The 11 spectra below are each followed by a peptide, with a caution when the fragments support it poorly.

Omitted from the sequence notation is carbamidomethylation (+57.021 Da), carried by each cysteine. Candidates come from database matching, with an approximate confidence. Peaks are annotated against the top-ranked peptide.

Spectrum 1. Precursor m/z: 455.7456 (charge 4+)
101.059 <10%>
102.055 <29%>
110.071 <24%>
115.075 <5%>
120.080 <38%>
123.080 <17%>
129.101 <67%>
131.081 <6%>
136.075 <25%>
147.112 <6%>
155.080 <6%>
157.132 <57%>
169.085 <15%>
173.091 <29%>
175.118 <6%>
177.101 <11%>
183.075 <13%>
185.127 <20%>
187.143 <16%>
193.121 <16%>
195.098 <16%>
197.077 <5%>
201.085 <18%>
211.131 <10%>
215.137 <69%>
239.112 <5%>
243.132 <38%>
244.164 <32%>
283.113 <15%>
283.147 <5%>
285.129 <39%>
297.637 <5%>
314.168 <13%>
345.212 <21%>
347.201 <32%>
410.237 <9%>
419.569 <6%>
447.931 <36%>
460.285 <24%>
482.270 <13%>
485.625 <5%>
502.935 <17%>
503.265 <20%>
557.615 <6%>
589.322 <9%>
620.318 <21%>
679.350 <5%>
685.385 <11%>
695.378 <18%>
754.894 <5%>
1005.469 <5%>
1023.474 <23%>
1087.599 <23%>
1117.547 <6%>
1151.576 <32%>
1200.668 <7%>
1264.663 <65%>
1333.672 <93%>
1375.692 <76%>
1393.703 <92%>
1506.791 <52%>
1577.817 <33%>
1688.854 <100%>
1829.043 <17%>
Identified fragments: no ion series assigned
Leading candidate: not identified
Precursor neutral mass: 1818.953 Da

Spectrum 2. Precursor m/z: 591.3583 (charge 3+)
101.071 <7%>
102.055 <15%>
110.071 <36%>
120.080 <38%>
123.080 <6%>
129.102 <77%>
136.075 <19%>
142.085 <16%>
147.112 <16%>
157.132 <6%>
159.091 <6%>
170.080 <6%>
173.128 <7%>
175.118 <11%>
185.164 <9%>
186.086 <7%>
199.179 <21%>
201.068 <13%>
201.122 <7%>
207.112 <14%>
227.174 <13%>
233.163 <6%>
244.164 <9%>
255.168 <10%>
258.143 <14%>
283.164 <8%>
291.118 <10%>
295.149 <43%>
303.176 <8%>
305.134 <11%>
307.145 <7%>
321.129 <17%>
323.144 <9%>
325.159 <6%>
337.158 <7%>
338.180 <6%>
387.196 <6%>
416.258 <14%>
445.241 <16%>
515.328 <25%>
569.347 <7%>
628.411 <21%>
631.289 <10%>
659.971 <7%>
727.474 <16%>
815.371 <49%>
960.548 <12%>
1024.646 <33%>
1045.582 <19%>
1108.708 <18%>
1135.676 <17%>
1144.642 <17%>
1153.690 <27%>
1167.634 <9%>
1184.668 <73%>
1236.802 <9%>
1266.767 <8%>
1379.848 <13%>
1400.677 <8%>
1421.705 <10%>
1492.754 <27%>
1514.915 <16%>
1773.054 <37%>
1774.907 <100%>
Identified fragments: 120.08 is immonium F | 175.12 is y1+ | 258.14 is b2+ | 303.18 is y3+ | 387.20 is b3-H2O+ | 416.26 is y4+ | 515.33 is y5+ | 628.41 is y6+ | 727.47 is y7+ | 1045.58 is b9+ | 1108.71 is y11+ | 1144.64 is b10+ | 1236.80 is y12+ | 1514.92 is y14+
Leading candidate: GK(+72.02)FMKPGKVVLVLAGR - moderate, 70%
Precursor neutral mass: 1771.053 Da

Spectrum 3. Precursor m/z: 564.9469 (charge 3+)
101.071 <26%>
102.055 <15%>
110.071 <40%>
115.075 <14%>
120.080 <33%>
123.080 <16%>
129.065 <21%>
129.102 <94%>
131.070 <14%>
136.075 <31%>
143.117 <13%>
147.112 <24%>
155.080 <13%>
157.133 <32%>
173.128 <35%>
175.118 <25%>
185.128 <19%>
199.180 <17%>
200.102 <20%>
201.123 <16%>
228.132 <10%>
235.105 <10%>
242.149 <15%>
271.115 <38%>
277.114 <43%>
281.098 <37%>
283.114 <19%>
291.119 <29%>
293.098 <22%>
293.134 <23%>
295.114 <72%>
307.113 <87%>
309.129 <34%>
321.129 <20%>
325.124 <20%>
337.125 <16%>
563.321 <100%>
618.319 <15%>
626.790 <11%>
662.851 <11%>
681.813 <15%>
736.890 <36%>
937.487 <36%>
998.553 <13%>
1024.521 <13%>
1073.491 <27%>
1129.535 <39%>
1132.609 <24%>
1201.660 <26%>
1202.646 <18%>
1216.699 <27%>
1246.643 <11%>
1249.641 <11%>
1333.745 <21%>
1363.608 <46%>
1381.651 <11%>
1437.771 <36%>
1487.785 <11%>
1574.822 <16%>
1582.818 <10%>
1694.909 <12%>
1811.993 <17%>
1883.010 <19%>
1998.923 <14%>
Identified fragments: no ion series assigned
Leading candidate: unknown
Precursor neutral mass: 1691.819 Da

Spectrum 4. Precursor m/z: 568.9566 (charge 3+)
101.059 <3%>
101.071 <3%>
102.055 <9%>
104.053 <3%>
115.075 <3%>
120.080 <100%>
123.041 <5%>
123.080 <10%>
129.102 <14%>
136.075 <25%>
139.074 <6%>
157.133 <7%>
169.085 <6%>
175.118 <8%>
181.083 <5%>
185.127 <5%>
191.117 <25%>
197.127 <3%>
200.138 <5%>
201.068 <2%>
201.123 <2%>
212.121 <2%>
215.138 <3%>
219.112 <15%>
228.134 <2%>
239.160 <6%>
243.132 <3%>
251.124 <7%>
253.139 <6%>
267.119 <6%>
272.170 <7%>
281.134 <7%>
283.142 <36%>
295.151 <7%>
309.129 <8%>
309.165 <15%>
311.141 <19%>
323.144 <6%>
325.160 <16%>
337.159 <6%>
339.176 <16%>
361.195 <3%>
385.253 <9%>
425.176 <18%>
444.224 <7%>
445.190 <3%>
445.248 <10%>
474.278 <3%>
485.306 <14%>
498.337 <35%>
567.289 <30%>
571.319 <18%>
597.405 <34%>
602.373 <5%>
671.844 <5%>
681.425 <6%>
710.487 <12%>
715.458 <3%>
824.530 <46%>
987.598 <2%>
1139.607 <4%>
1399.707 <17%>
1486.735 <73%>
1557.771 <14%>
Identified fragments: no ion series assigned
Leading candidate: unknown
Precursor neutral mass: 1703.848 Da

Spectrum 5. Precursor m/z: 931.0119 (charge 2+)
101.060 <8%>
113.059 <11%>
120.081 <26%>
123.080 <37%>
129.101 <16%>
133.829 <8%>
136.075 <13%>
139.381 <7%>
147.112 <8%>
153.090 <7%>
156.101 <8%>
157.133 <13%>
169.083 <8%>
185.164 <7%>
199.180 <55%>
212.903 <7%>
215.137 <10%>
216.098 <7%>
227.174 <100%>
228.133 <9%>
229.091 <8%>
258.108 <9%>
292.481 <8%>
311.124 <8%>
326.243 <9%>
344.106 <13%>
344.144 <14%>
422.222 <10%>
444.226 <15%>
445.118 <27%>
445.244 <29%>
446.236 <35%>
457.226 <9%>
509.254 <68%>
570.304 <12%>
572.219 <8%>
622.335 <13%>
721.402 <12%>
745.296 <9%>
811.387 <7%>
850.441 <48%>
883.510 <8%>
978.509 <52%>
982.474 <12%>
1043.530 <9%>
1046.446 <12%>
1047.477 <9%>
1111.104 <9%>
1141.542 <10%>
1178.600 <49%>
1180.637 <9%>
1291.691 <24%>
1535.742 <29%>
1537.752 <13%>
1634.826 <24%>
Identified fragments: 129.10 is y1-H2O+ | 147.11 is y1+ | 199.18 is a2+ | 227.17 is b2+ | 258.11 is int(QE) | 326.24 is b3+ | 344.14 is int(VDE) | 422.22 is y4+ | 457.23 is int(IVDE) | 509.25 is y5+ | 570.30 is b5+ | 622.34 is y6+ | 721.40 is y7+ | 850.44 is y8+ | 883.51 is b7+ | 978.51 is y9+ | 1178.60 is y10+ | 1291.69 is y11+ | 1535.74 is y13+ | 1634.83 is y14+
Leading candidate: IIVDELK(+72.02)QEVISTSSK - moderate, 75%
Precursor neutral mass: 1860.009 Da

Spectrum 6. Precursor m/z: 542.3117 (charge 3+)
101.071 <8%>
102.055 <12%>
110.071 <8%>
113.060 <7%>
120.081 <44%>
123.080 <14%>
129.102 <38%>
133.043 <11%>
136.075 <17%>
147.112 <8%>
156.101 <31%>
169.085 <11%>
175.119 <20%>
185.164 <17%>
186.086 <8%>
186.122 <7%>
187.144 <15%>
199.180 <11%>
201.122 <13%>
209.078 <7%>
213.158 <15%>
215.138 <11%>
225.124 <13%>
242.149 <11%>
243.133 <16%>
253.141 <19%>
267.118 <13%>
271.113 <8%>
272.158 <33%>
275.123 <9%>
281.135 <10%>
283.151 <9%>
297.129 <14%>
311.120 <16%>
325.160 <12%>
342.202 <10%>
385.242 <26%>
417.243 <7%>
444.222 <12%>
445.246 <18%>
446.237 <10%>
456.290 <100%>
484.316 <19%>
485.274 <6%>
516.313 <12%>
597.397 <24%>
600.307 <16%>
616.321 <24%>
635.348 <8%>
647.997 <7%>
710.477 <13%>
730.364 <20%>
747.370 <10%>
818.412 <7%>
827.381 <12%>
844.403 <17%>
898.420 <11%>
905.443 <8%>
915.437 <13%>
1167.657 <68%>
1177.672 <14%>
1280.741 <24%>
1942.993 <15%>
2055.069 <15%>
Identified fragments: 133.04 is immonium C(cam) | 175.12 is y1+ | 272.16 is b2+ | 385.24 is b3+ | 456.29 is y4+ | 484.32 is b4+ | 597.40 is b5+ | 616.32 is y5+ | 710.48 is b6+ | 730.36 is y6+ | 827.38 is y7-NH3+ | 844.40 is y7+ | 898.42 is y8-NH3+ | 915.44 is y8+
Leading candidate: AK(+72.02)LVILANNCPALR - moderate, 75%
Precursor neutral mass: 1623.913 Da

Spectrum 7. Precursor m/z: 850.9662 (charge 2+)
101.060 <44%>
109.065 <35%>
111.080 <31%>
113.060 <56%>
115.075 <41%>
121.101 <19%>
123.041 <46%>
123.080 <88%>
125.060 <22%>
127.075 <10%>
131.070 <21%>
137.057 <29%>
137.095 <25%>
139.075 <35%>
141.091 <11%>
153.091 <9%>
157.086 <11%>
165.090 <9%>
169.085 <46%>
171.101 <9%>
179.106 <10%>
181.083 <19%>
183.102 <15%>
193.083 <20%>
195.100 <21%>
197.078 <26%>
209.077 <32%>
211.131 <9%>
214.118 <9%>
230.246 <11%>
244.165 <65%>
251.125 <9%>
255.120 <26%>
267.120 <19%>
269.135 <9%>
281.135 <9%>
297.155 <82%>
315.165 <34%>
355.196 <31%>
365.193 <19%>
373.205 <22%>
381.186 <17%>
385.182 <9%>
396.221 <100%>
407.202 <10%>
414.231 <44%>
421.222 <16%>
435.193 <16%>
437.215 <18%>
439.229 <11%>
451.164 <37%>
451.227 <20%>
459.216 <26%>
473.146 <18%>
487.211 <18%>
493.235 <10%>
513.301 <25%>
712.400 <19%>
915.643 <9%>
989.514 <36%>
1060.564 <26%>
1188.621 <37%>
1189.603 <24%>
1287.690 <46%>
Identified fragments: 214.12 is b2+ | 244.17 is y2+ | 297.16 is b3-H2O+ | 315.17 is b3+ | 355.20 is y3-H2O+ | 373.21 is y3+ | 396.22 is b4-H2O+ | 414.23 is b4+ | 513.30 is b5+ | 712.40 is b7+ | 1060.56 is y9+ | 1188.62 is y10+ | 1287.69 is y11+
Leading candidate: (+43.01)-GLTVVQAFQELVEPK - strong, 85%
Modified residues: carbamylation on the N-terminus | Matched intensity: 32% | Backbone bonds with an ion: 8 of 14 | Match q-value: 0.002 | Precursor neutral mass: 1699.918 Da

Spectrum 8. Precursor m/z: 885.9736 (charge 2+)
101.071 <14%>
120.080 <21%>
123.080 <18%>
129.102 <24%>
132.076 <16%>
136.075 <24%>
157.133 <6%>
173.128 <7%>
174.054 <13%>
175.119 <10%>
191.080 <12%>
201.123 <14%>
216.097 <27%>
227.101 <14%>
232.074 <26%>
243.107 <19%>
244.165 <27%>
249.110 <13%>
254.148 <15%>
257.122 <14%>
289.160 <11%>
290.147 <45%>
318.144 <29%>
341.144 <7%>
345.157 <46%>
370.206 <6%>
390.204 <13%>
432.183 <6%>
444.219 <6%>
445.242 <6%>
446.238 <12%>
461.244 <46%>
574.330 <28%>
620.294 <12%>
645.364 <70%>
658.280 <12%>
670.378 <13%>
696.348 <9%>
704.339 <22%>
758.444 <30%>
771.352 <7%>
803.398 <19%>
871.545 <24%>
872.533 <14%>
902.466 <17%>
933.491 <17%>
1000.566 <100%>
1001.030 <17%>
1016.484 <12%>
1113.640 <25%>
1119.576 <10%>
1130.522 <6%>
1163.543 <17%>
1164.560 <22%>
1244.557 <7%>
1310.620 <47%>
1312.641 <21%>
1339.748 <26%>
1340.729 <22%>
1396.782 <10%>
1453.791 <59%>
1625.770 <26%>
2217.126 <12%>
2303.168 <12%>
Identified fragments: 175.12 is y1+ | 191.08 is a1+ | 216.10 is int(TGG) | 227.10 is int(PE) | 289.16 is y3+ | 290.15 is a2+ | 318.14 is b2+ | 341.14 is int(GGPE) | 390.20 is y4+ | 432.18 is b4+ | 444.22 is y5-NH3+ | 461.24 is y5+ | 574.33 is y6+ | 645.36 is y7+ | 658.28 is b6+ | 670.38 is y13++ | 758.44 is y8+ | 771.35 is b7+ | 871.55 is y9+ | 1000.57 is y10+ | 1113.64 is y11+ | 1339.75 is y13+ | 1396.78 is y14+ | 1453.79 is y15+
Leading candidate: W(+31.99)VGGPEIELIAIATGGR - strong, 90%
Modified residues: dioxidation on W1 | Matched intensity: 48% | Backbone bonds with an ion: 13 of 16 | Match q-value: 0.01 | Precursor neutral mass: 1769.933 Da

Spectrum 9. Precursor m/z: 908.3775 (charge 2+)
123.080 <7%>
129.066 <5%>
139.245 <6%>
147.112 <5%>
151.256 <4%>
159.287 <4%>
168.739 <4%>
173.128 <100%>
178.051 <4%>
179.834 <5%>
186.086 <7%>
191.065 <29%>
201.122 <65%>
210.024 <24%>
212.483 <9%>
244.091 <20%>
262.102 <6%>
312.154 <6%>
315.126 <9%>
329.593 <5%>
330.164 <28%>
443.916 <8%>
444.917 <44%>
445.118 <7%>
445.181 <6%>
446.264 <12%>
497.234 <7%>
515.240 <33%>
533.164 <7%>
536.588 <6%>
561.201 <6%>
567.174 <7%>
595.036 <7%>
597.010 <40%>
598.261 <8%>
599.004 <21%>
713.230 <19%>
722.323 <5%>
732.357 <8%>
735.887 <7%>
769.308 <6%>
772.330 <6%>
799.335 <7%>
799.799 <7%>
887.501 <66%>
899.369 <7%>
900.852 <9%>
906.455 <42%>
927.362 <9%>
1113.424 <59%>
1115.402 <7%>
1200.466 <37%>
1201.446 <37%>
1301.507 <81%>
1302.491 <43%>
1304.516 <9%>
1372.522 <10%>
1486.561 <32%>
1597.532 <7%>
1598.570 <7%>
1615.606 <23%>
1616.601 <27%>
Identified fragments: 129.07 is int(GA) | 173.13 is a2+ | 186.09 is int(NA) | 191.07 is y2+ | 201.12 is b2+ | 244.09 is y3-H2O+ | 262.10 is y3+ | 312.15 is b3-H2O+ | 315.13 is int(ENA) | 330.16 is b3+ | 497.23 is b5-H2O+ | 515.24 is b5+ | 713.23 is y7+ | 899.37 is precursor-H2O++ | 927.36 is y9+ | 1113.42 is y11+ | 1200.47 is y12+ | 1301.51 is y13+
Leading candidate: TVENATSGETLEENGAGD + a sodium ion in place of a proton (+21.982 Da) (site open) - strong, 90%
Precursor neutral mass: 1814.740 Da

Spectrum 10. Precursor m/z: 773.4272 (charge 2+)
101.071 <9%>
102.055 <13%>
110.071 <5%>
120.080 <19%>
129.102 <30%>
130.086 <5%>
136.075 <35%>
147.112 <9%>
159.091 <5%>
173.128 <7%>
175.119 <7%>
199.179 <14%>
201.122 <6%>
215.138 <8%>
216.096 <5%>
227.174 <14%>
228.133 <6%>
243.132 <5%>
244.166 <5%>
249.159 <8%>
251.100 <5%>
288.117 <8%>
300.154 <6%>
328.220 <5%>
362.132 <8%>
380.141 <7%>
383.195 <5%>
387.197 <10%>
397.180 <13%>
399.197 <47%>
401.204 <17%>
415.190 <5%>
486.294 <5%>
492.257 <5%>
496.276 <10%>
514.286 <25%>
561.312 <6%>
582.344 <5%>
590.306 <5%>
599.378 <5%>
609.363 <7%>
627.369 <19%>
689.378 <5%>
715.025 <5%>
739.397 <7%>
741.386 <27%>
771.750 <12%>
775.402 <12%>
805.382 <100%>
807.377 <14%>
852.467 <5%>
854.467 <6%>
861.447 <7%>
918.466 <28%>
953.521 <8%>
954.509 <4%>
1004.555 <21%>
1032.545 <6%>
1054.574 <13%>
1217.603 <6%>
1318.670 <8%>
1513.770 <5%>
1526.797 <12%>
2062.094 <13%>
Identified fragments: 101.07 is a2+ | 102.06 is immonium E | 129.10 is y1-H2O+ | 130.09 is y1-NH3+ | 147.11 is y1+ | 228.13 is b3+ | 590.31 is y4+ | 689.38 is y5+ | 1004.56 is y8+
Leading candidate: AGVNTVTTLVENK(+72.02)K - weak, 40%; or LLTGELLPTDGM(+15.99)IR isolated at M+1 - very weak, 30%
Precursor neutral mass: 1544.840 Da

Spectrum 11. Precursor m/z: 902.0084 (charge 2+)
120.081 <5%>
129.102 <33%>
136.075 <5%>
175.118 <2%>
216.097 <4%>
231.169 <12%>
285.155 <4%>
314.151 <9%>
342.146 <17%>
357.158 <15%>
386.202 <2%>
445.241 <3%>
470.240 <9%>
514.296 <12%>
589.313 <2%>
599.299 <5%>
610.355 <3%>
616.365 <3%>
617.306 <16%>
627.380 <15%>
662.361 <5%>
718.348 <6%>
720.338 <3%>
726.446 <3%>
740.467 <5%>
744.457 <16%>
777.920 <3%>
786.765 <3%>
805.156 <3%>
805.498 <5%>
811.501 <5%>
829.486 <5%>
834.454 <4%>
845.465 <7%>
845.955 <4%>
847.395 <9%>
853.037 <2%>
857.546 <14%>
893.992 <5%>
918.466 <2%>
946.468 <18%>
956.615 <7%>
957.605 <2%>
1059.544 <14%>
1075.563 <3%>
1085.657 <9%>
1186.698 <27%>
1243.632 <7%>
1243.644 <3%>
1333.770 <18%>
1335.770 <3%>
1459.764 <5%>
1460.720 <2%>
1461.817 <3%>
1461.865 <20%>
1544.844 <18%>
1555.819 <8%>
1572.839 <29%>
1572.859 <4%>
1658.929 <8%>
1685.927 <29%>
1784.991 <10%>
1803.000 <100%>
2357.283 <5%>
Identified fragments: 120.08 is immonium F | 216.10 is int(TN) | 231.17 is y2+ | 285.16 is int(NGL) | 357.16 is int(CK(+68.03)) | 386.20 is int(TNGL) | 445.24 is int(K(+68.03)FT) | 470.24 is b3+ | 589.31 is a4+ | 599.30 is b4-H2O+ | 616.37 is y6+ | 617.31 is b4+ | 718.35 is b5+ | 726.45 is y7-H2O+ | 744.46 is y7+ | 777.92 is b13-H2O++ | 834.45 is b14-H2O++ | 845.47 is y14++ | 847.40 is b6+ | 857.55 is y8+ | 946.47 is b7+ | 956.62 is y9+ | 1059.54 is b8+ | 1085.66 is y10+ | 1186.70 is y11+ | 1333.77 is y12+ | 1459.76 is b12+ | 1544.84 is a13+ | 1555.82 is b13-NH3+ | 1572.84 is b13+ | 1685.93 is b14+ | 1803.00 is precursor+
Leading candidate: ICK(+68.03)FTEVLKTNGLLV - moderate, 80%
Precursor neutral mass: 1802.002 Da

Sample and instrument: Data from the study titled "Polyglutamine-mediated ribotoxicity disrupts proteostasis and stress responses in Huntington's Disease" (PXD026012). Organisms in this study: Homo sapiens and Mus musculus. The protein sample was treated with trypsin for digestion. Multiply charged fragments may be listed at their singly charged m/z, since the data were charge-deconvoluted.